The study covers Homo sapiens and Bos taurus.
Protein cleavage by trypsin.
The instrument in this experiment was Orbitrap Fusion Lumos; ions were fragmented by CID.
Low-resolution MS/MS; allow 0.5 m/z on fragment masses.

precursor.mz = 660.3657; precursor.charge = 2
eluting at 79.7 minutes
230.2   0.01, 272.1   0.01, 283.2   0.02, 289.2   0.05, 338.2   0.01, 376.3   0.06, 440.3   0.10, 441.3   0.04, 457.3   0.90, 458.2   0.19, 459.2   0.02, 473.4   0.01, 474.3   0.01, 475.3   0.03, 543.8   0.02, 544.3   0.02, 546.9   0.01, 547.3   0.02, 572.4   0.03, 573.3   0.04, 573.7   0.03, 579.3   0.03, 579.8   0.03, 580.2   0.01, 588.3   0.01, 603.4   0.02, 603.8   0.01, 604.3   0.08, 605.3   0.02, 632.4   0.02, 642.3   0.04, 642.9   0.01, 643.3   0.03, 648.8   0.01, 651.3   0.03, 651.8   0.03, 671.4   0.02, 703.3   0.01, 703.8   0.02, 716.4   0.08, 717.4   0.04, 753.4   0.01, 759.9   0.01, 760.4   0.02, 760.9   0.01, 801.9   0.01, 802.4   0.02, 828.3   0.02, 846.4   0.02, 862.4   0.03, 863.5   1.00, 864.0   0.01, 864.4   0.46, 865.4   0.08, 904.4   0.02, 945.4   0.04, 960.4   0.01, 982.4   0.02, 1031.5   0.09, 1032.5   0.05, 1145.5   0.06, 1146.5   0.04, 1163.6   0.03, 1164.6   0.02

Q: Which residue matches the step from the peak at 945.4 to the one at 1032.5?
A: It works out to 87.1, which fits serine (S) (residue mass 87.0).

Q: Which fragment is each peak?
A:
* 440.3 = b(2)-NH3
* 457.3 = b(2)
* 572.4 = b(3)
* 573.3 = b(9)(2+)
* 604.3 = y(5)
* 605.3 = y(5)+i
* 642.3 = b(4)-NH3
* 651.3 = prec-H2O(2+)
* 716.4 = b(5)
* 717.4 = b(5)+i
* 863.5 = y(8)
* 945.4 = b(7)
* 1032.5 = b(8)
* 1145.5 = b(9)
* 1146.5 = b(9)+i

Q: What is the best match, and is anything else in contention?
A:
- (tmt)-ARDSGQTSIR (confidence 95%)

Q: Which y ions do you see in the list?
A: y5 and y8.